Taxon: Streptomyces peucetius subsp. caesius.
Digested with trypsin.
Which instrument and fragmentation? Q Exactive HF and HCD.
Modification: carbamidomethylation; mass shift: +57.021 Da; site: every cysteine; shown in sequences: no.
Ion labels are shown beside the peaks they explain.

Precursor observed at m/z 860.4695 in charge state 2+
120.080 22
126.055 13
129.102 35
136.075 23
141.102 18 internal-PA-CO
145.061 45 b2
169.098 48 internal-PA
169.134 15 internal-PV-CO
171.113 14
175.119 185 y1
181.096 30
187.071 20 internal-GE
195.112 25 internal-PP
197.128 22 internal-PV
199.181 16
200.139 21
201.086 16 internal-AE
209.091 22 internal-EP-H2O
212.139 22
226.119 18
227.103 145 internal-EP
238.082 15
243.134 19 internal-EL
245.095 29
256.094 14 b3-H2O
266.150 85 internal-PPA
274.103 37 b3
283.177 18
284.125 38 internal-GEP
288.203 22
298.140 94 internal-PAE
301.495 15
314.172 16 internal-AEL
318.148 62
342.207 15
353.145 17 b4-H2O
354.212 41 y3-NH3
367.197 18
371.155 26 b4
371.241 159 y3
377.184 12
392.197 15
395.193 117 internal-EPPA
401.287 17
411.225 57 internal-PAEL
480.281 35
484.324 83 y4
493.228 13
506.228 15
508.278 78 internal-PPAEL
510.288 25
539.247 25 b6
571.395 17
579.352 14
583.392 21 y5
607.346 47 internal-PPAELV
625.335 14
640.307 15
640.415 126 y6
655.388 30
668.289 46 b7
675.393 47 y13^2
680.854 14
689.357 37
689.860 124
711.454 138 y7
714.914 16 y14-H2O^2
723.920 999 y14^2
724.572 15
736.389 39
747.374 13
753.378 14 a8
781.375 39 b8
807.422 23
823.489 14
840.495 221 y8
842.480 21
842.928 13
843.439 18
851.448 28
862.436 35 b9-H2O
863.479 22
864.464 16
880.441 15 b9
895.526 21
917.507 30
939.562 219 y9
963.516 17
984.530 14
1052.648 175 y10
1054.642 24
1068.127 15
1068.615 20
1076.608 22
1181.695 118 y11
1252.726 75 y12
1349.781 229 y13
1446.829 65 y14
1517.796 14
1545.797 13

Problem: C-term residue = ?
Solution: It is arginine (R).

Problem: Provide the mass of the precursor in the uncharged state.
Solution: Using (m/z − 1.00728) × 2, the mass is 1718.924 Da.

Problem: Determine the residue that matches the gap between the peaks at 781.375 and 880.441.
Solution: A difference of 99.066 is observed; it matches valine (V), residue mass 99.068.

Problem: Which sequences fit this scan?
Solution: SGEPPAELVEAGVLPVR
How sure: firm, 99%
Alternative assignments: none found